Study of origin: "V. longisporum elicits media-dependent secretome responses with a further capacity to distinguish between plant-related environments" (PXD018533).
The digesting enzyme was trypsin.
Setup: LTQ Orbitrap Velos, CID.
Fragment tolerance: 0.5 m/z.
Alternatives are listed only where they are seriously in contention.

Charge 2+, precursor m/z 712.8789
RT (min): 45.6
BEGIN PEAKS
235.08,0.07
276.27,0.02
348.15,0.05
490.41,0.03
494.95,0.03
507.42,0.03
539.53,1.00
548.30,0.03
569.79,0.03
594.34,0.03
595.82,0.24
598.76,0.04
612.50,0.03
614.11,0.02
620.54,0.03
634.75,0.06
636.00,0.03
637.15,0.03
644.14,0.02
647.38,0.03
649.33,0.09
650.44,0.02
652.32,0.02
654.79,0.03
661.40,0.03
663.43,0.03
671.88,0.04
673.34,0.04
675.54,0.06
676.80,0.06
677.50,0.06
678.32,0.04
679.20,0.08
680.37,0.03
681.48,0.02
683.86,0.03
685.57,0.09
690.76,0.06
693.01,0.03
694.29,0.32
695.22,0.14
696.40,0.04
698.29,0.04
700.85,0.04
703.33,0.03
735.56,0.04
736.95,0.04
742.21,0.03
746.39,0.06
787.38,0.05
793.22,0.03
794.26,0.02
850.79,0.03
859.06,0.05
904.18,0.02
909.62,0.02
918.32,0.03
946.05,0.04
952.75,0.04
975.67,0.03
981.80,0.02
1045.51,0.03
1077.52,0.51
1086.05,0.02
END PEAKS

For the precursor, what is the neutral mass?
1423.743 Da, obtained as 2 × (m/z − 1.00728).

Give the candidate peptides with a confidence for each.
1. SFLPAYM(+15.99)PIIEK [0.95]

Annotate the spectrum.
b2 (235.08), y2 (276.27), b3 (348.15), y9++ (539.53), y10++ (595.82), b6-H2O (661.40), y6 (746.39), y9 (1077.52)

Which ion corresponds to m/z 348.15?
The ion b3 gives the peak at m/z 348.15; it corresponds to the first 3 residues (SFL), charge 1+.

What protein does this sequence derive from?
coproporphyrinogen oxidase (BN1708_005817, A0A0G4MEB8), residues 324 to 335 (other genes whose proteins hold it: 4).

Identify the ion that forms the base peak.
The peak at m/z 539.53 comes from y9++, that is, the last 9 residues (PAYMPIIEK), charge 2+.

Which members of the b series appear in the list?
b2 and b3.